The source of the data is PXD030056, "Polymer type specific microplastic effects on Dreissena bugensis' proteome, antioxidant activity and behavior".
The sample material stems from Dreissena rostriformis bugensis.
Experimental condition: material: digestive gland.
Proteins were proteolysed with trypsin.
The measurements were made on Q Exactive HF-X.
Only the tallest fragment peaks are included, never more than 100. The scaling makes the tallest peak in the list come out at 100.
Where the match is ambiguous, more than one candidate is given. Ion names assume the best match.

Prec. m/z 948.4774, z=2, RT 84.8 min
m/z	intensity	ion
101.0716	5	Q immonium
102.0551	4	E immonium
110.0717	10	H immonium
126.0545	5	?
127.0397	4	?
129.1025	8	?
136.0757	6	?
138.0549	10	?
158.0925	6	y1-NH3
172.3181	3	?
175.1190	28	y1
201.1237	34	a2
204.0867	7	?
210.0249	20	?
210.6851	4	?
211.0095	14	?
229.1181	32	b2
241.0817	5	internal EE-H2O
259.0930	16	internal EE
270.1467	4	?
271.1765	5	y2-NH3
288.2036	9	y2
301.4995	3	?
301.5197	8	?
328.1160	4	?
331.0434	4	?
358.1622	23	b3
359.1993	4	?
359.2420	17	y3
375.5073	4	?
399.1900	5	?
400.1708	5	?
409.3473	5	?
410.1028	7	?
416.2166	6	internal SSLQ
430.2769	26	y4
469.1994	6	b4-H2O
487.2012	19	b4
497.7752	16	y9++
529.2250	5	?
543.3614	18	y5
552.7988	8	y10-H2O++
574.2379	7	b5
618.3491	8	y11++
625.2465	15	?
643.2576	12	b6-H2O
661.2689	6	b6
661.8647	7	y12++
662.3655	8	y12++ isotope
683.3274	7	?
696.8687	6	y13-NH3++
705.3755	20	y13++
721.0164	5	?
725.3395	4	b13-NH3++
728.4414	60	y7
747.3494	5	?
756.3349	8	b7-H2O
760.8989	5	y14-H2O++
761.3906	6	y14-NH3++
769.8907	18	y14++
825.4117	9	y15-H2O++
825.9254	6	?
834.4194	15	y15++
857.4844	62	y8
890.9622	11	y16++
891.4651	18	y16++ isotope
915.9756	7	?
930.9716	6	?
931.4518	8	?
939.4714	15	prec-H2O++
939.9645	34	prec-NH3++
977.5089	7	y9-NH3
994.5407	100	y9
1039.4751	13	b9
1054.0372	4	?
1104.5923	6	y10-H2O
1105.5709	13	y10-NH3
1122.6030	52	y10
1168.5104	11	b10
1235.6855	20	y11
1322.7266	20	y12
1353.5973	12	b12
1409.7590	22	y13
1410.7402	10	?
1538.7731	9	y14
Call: DLEESSLQHEGQIAALR, probability 0.99
Mods: none
Molecular formula: C79H130N24O30
Bonds covered: 15 of 16
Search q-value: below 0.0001
Neutral mass: 1894.940 Da